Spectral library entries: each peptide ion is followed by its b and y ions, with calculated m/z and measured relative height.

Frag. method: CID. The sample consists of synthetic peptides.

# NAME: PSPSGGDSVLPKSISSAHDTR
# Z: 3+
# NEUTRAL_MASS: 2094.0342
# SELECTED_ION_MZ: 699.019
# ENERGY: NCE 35
 mass/charge     Relative   annotation
      276.17           16           y2
      282.14            1           b3
      300.15            1         y5^2
      369.18            1           b4
      387.18            1         y7^2
      391.19            1           y3
      426.20            1           b5
      443.72            1         y8^2
      483.22            1           b6
      487.24            1         y9^2
      528.25            2           y4
      551.29            1        y10^2
      598.25            4           b7
      599.29            3           y5
      599.81            7        y11^2
      605.31            1        b13^2
      656.35            4        y12^2
      661.85            2        b14^2
      685.28            1           b8
      686.32            3           y6
      705.37            1        b15^2
      705.89            1        y13^2
      749.40           10        y14^2
      773.35            4           y7
      784.35            4           b9
      784.40            4        b17^2
      806.92            2        y15^2
      835.43            5        y16^2
      852.93            1        b18^2
      863.94            8        y17^2
      886.44            2           y8
      897.43            4          b10
      907.46           10        y18^2
      910.44           36        b19^2
      955.98          100        y19^2
      973.47            2           y9
      994.48            1          b11
     1101.56            1          y10
     1122.58            1          b12
     1198.62            3          y11
     1209.61            1          b13
     1322.70            1          b14
     1409.73            1          b15
     1410.77            1          y13
     1497.80            1          y14
     1567.80            1          b17
$$$$

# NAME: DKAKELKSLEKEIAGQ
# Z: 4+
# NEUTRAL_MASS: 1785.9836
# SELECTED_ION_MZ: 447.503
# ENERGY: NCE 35
 mass/charge     Relative   annotation
      147.08            5           y1
      158.09            1         b3^2
      191.44            1         b5^3
      204.10            5           y2
      222.13            1         b4^2
      229.13            1         b6^3
      244.13            1           b2
      271.83            1         b7^3
      275.14            3           y3
      286.66            1         b5^2
      300.84            1         b8^3
      315.17            1           b3
      323.18            1         y6^2
      338.54            1         b9^3
      343.20            1         b6^2
      368.21            1        y10^3
      381.55            2        b10^3
      388.22            1           y4
      407.25            3         b7^2
      424.25            5        b11^3
      443.26            1           b4
      450.76            1         b8^2
      467.26            4        b12^3
      491.62            1        y13^3
      504.96           36        b13^3
      507.30            4         b9^2
      515.29            3        y14^3
      517.26            2           y5
      528.64            1        b14^3
      547.65          100        b15^3
      551.81            1        y10^2
      557.99            1        y15^3
      571.82           10        b10^2
      572.30           10           b5
      608.35            1        y11^2
      635.87            2        b11^2
      645.36            1           y6
      672.87            1        y12^2
      685.39            1           b6
      700.39            3        b12^2
      736.92            1        y13^2
      756.94            2        b13^2
      774.40            1           y7
      792.45            1        b14^2
      813.48            1           b7
      836.49            1        y15^2
      887.48            1           y8
      900.51            1           b8
      974.52            1           y9
     1013.60            1           b9
     1142.64            1          b10
$$$$

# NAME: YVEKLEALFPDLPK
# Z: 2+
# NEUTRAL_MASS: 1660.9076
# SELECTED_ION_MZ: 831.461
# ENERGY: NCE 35
 mass/charge     Relative   annotation
      244.17           10           y2
      263.14            5           b2
      357.25           27           y3
      392.18            9           b3
      415.24            1         y7^2
      417.22            1         b7^2
      472.28            4           y4
      515.28            1         y9^2
      520.28           12           b4
      547.30            1         b9^2
      569.33          100           y5
      633.36           35           b5
      635.87           28        y11^2
      653.34            3        b11^2
      700.40           38        y12^2
      709.88            1        b12^2
      716.40           98           y6
      758.41            1        b13^2
      762.40           28           b6
      833.44            1           b7
      900.52           53           y8
      946.52           62           b8
     1029.56           87           y9
     1093.59           74           b9
     1142.65           67          y10
     1190.65            2          b10
     1270.74            8          y11
     1305.67           36          b11
     1399.78            8          y12
     1418.76           38          b12
     1498.85            1          y13
     1515.81            1          b13
$$$$

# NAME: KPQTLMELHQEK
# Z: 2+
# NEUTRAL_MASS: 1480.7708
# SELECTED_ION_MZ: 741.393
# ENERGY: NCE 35
 mass/charge     Relative   annotation
      226.15            6           b2
      276.16            2           y2
      354.21            4           b3
      404.21            5           y3
      455.26            3           b4
      471.26            1         b8^2
      514.27            3         y8^2
      539.79           11         b9^2
      541.27           17           y4
      564.79            2         y9^2
      568.35            9           b5
      603.82           16        b10^2
      654.36           32           y5
      668.34           50        b11^2
      677.35          100        y11^2
      699.39           14           b6
      783.40           10           y6
      828.43           21           b7
      914.44           22           y7
      941.51           18           b8
     1027.52            9           y8
     1078.57           27           b9
     1128.57           25           y9
     1206.63           10          b10
     1256.63           13          y10
     1335.67            4          b11
     1353.68           11          y11
$$$$